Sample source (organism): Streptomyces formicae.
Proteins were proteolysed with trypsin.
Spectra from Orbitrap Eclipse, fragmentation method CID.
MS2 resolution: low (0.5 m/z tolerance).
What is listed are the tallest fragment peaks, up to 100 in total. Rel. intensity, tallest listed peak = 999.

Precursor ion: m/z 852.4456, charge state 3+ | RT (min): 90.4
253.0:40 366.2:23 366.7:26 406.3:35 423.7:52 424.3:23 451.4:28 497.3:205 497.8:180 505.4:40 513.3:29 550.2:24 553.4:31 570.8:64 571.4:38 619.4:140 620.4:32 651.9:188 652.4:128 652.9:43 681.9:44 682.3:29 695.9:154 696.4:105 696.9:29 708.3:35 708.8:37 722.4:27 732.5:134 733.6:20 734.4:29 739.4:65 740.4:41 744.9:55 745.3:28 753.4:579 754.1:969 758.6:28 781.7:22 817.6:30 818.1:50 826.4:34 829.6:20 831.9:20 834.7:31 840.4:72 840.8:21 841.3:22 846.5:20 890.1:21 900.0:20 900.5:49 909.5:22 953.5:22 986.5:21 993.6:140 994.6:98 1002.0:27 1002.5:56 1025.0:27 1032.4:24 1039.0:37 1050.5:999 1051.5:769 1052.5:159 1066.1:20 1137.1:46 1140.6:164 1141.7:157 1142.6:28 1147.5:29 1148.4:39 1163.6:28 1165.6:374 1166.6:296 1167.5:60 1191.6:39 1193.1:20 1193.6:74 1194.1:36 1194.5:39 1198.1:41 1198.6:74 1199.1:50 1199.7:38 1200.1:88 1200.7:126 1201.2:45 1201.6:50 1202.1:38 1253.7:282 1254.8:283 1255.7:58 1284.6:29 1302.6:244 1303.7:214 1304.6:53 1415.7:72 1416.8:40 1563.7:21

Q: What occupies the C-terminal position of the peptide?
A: Residue: arginine (R).

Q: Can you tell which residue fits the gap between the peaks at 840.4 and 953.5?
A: The residue matching the gap of 113.1 is leucine or isoleucine (L/I), residue mass 113.1.

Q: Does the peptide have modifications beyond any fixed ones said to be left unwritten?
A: Yes, the peptide has a TMTpro tag on the N-terminus.

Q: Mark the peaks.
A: 406.3 b1; 497.3 b6++; 505.4 b2; 553.4 y4; 619.4 b3; 620.4 b3 13C; 651.9 y11++; 682.3 y5; 695.9 b9++; 708.3 y12++; 732.5 b4; 733.6 b4 13C; 739.4 y6; 753.4 b10++; 840.4 y7; 953.5 y8; 993.6 b6; 994.6 b6 13C; 1002.0 b15++; 1050.5 y9; 1051.5 y9 13C; 1066.1 b16++; 1140.6 b7; 1165.6 y10; 1166.6 y10 13C; 1253.7 b8; 1284.6 y11-H2O; 1302.6 y11; 1303.7 y11 13C; 1415.7 y12; 1416.8 y12 13C

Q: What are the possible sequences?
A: (+304.21)-TVNINFFIHDPITGEQYSR (confidence 0.99)